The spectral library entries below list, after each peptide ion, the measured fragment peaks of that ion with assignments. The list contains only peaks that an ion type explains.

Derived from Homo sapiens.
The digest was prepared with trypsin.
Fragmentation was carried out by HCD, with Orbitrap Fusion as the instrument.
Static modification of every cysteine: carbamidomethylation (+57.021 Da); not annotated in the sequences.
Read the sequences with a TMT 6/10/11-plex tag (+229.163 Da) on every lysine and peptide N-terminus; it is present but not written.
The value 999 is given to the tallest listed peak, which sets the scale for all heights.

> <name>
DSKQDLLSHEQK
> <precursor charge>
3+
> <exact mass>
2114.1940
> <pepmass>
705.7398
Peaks
110.07: 612 [immonium H], 230.17: 999 [intact tag], 376.28: 604 [y1], 385.72: 482 [y4++]
429.24: 401 [y5++], 504.33: 959 [y2], 516.79: 870 [b5++], 629.88: 372 [b7++]
633.38: 966 [y3], 673.39: 295 [b8++], 699.74: 465 [p-H2O+++], 770.44: 518 [y4]
857.47: 697 [y5], 970.54: 443 [y6], 1083.63: 311 [y7]
Certainty: near certain, 99%

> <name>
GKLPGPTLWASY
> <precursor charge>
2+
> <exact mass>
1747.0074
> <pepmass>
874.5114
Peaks
159.09: 106 [immonium W], 230.17: 138 [intact tag], 269.11: 80 [y2], 555.36: 560 [b7++]
602.90: 115 [b8-H2O++], 611.90: 999 [b8++], 644.45: 150 [b2], 704.94: 547 [b9++]
729.54: 79 [a3], 740.46: 526 [b10++], 757.53: 295 [b3], 774.97: 73 [b11-H2O++]
783.98: 178 [b11++], 911.61: 72 [b5], 991.49: 114 [y9], 1109.71: 79 [b7]
1194.80: 64 [a8], 1222.79: 180 [b8]
Certainty: near certain, 99%

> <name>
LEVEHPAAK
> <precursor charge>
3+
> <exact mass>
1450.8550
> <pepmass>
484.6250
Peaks
102.05: 36 [immonium E], 110.07: 544 [immonium H], 141.10: 115 [internal-PA-CO], 169.10: 105 [internal-PA]
230.17: 230 [intact tag], 308.20: 361 [y4++], 343.25: 63 [b1], 376.28: 216 [y1]
419.24: 163 [b5++], 447.31: 485 [y2], 472.30: 217 [b2], 503.28: 32 [b7++]
518.35: 525 [y3], 543.37: 36 [a3], 571.37: 230 [b3], 615.40: 636 [y4]
672.41: 123 [a4], 700.41: 999 [b4], 809.47: 147 [a5], 837.47: 237 [b5]
Certainty: near certain, 99%

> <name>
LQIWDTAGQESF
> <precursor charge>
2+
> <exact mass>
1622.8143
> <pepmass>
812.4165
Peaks
120.08: 180 [immonium F], 159.09: 174 [immonium W], 166.09: 355 [y1], 186.09: 272 [internal-GQ]
199.07: 122 [internal-DT-H2O], 217.08: 89 [internal-DT], 230.17: 157 [intact tag], 253.12: 231 [y2]
258.11: 124 [internal-QE], 315.13: 119 [internal-GQE], 343.25: 192 [b1], 471.31: 512 [b2]
556.40: 146 [a3], 584.40: 923 [b3], 770.48: 450 [b4], 885.50: 999 [b5]
968.54: 202 [b6-H2O], 986.55: 565 [b6], 1029.59: 93 [a7], 1039.58: 156 [b7-H2O]
1057.59: 466 [b7], 1114.61: 402 [b8], 1242.67: 213 [b9]
Certainty: near certain, 99%